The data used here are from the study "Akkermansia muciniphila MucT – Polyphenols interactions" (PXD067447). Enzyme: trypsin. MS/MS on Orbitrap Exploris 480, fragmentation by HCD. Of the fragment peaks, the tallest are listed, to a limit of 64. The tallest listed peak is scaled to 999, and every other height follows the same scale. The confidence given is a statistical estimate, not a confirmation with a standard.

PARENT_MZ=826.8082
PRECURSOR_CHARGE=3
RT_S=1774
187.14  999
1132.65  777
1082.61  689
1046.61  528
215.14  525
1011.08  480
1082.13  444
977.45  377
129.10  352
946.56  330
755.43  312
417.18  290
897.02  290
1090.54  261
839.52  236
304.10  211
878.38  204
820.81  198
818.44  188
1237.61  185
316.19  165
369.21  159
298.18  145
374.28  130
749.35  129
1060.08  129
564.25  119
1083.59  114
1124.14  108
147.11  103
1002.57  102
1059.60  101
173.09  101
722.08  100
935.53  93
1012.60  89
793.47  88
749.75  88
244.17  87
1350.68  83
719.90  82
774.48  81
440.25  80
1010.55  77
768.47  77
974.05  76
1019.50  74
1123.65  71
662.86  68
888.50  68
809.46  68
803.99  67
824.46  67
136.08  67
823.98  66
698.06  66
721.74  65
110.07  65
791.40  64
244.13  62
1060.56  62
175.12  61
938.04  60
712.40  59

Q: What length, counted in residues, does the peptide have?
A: Number of residues: 23.

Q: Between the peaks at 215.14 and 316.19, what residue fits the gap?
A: Gap: 101.05 | Match: threonine (T) | Residue mass: 101.05

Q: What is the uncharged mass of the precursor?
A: (m/z − 1.00728) × 3 = 2477.403 Da.

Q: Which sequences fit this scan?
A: TLTAAEVDAAHQRVLKALTDKVK
Est. probability: 0.99

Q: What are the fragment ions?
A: 110.07 Imm-H, 129.10 y1-H2O, 147.11 y1, 173.09 internal-TA, 187.14 a2, 215.14 b2, 244.13 internal-DK, 298.18 b3-H2O, 316.19 b3, 369.21 b4-H2O, 374.28 y3, 440.25 b5-H2O, 755.43 y21^3+, 768.47 y13^2+, 774.48 y7, 803.99 y14^2+, 820.81 parent-H2O^3+, 839.52 y15^2+, 888.50 b17^2+, 897.02 y16^2+, 938.04 y17-NH3^2+, 946.56 y17^2+, 1002.57 y18-NH3^2+, 1011.08 y18^2+, 1046.61 y19^2+, 1082.13 y20^2+, 1123.65 y21-H2O^2+, 1124.14 y21-NH3^2+, 1132.65 y21^2+